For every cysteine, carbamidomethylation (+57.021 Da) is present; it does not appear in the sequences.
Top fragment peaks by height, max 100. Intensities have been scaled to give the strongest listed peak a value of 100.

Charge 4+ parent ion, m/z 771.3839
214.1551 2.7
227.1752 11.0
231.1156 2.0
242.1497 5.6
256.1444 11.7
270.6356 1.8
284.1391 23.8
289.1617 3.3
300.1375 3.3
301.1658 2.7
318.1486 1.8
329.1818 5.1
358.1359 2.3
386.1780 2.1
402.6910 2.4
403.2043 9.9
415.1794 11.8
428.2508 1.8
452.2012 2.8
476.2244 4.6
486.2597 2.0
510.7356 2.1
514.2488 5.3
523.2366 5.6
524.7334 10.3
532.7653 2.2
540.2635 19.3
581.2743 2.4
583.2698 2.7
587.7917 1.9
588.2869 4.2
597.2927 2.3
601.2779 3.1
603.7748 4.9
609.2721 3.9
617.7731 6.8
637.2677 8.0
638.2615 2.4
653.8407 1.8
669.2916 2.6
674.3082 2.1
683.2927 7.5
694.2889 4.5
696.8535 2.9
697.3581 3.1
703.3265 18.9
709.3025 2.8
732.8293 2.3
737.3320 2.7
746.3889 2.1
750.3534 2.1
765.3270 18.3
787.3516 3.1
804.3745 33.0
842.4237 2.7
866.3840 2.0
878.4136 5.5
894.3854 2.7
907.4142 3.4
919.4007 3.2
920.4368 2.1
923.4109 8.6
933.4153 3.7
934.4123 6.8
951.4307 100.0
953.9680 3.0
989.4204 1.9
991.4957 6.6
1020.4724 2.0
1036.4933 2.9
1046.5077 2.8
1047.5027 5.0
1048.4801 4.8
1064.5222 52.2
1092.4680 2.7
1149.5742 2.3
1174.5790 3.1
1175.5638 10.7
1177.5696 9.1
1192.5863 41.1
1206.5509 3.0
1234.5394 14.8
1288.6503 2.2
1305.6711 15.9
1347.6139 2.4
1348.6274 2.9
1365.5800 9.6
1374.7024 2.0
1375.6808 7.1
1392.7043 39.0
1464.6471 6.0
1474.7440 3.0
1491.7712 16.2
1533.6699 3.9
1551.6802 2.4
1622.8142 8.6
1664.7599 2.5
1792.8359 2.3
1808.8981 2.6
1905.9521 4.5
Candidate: IIGGQDAAHGAWPWMVSLQIFTYHNNR
Conf.: near certain, 99%
PTMs: none | Calculated monoisotopic mass: 3081.5032 Da | Mass error: +1.1 ppm | Bond coverage: 16 of 26 | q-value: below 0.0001 | Neutral mass: 3081.506 Da
Fragment annotation: 214.1551 = internal LQ-CO, 227.1752 = b2, 231.1156 = internal MV, 242.1497 = internal LQ, 256.1444 = internal WP-CO, 270.6356 = y4++, 284.1391 = internal WP, 289.1617 = y2, 300.1375 = internal MVS-H2O, 318.1486 = internal MVS, 329.1818 = internal SLQ, 358.1359 = internal GGQD, 386.1780 = y3-NH3, 402.6910 = y6++, 403.2043 = y3, 415.1794 = internal PWM, 428.2508 = internal VSLQ, 452.2012 = internal HGAW, 476.2244 = y7++, 514.2488 = internal PWMV, 523.2366 = y4-NH3, 532.7653 = y8++, 540.2635 = y4, 587.7917 = y9-H2O++, 588.2869 = y9-NH3++, 601.2779 = internal PWMVS, 696.8535 = y11++, 697.3581 = y11++ isotope, 703.3265 = y5, 746.3889 = y12++, 787.3516 = y6-NH3, 804.3745 = y6, 934.4123 = y7-NH3, 991.4957 = b11, 1046.5077 = y16++, 1047.5027 = y8-NH3, 1064.5222 = y8, 1149.5742 = a12, 1174.5790 = y9-H2O, 1175.5638 = y9-NH3, 1177.5696 = b12, 1192.5863 = y9, 1288.6503 = y10-NH3, 1305.6711 = y10, 1374.7024 = y11-H2O, 1375.6808 = y11-NH3, 1392.7043 = y11, 1474.7440 = y12-NH3, 1491.7712 = y12, 1622.8142 = y13, 1808.8981 = y14, 1905.9521 = y15

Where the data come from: Sampled organism(s): Ovis aries. Label-free shotgun proteomics of sperm from tropically adapted hair rams classified as high or low semen freezability based on the loss of post-thaw motility. Each ram contributed two pooled sperm samples, from odd- and even-numbered collection days, each run in technical duplicate. The aim was to find proteins linked to sperm cryotolerance. The sample: strain: hair sheep. The digesting enzyme was trypsin. The instrument was Q Exactive Plus.